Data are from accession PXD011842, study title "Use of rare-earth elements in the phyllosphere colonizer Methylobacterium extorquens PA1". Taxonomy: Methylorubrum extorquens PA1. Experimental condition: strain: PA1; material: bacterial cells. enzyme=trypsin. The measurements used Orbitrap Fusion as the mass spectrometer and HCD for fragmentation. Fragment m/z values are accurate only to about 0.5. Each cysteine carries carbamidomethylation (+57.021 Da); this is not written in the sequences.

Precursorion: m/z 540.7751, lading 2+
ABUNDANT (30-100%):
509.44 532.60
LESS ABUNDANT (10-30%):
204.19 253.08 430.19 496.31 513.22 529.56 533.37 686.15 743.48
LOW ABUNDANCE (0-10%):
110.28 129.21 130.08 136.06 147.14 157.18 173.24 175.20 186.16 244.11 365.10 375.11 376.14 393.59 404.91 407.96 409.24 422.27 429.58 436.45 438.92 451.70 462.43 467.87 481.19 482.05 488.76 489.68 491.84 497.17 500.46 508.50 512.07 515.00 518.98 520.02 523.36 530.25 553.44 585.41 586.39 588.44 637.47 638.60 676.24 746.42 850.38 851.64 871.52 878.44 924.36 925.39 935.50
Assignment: RLAEDTYGR [90%]
Modifications: none
Theoretical neutral mass: 1079.5360 Da
Share of listed intensity explained: 19%
Bond coverage: 4 of 8
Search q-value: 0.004
Residues the ladder does not order: L2-D5, Y7-G8
Ion assignments: y(1) +R 175.20 | y(4) +TYG 496.31 | y(8) 924.36 | b(5) 585.41 | b(6) +T 686.15 | y(1)-H2O 157.18 | b(2)-NH3 253.08 | a(1) 129.21 | a(8) 878.44 | immonium Y 136.06 | y(8) M+1 925.39